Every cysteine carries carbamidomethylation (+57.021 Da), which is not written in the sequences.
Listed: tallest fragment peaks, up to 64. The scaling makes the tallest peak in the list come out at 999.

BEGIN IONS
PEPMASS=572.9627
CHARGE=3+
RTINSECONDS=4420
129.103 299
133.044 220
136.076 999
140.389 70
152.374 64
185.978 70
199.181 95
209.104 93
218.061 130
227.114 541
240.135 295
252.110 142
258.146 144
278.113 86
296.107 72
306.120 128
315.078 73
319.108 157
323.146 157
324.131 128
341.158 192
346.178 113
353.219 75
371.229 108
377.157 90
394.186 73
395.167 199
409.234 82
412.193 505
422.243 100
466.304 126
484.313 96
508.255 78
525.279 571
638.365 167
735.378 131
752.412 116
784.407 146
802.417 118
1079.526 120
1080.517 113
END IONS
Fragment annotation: 227.114 [y2 +HA] | 341.158 [y3 +N] | 412.193 [y4 +A] | 525.279 [y5 +L] | 638.365 [y6 +I] | 752.412 [y7 +N] | 258.146 [b2 +EK] | 371.229 [b3 +L] | 484.313 [b4 +I] | 802.417 [b7 +TGC] | 1079.526 [b9 +YN] | 209.104 [y2-H2O] | 323.146 [y3-H2O] | 324.131 [y3-NH3] | 394.186 [y4-H2O] | 395.167 [y4-NH3] | 508.255 [y5-NH3] | 735.378 [y7-NH3] | 240.135 [b2-H2O] | 353.219 [b3-H2O] | 466.304 [b4-H2O] | 784.407 [b7-H2O] | 218.061 [GC internal] | 252.110 [NH internal] | 278.113 [YN internal] | 319.108 [TGC internal] | 133.044 [immonium C(cam)] | 136.076 [immonium Y]
Best match: EKLITGCYNILANHA (0.99)
Modifications: only the fixed ones; Molecular formula: C75H121N21O23S; Precursor error: -0.1 ppm; Observed mass: 1715.866 Da; Stretches of unproven order: E1-K2, T5-C7, H14-A15

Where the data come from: Protein digestion was performed with Asp-N. Fragmentation was carried out by HCD, with Orbitrap Exploris 480 as the instrument.